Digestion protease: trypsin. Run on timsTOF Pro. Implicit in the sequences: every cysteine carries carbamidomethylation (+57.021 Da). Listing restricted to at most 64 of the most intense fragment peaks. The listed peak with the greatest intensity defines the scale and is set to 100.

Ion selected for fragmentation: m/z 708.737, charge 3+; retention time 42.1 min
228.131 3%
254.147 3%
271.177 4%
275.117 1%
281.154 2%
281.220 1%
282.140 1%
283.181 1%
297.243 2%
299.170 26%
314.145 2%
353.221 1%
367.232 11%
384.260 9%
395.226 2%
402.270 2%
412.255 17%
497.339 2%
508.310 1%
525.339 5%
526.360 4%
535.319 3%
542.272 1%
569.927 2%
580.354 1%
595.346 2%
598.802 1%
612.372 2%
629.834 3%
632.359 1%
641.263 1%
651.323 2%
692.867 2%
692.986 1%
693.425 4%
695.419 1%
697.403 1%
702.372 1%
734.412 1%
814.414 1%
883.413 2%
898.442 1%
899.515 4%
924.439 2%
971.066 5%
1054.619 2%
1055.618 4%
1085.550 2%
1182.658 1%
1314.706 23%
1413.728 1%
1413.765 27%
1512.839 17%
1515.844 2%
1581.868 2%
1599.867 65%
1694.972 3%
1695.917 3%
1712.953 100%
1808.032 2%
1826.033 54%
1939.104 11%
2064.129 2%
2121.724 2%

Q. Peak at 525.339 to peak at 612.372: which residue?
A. Difference 87.033, in line with serine (S) (residue mass 87.032).

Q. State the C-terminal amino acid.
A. Lysine (K)

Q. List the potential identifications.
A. ANLILSVVGSDRPGLTEALAK
Reliability: 98%

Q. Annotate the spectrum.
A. a3 (271.177); b3-NH3 (282.140); b3 (299.170); y4-H2O (384.260); b4-NH3 (395.226); y4 (402.270); b4 (412.255); b5-NH3 (508.310); b5 (525.339); b6-NH3 (595.346); b6 (612.372); y6 (632.359); b7-H2O (693.425); y9 (899.515); y10 (1055.618); y13 (1314.706); y14 (1413.765); y15 (1512.839); y16-H2O (1581.868); y16 (1599.867); y17-NH3 (1695.917); y17 (1712.953); y18-H2O (1808.032); y18 (1826.033); y19 (1939.104)

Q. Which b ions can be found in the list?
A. b3, b4, b5 and b6.

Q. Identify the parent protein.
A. Phosphoserine phosphatase (CCNA_03141, A0A0H3CE17), residues 2 to 22.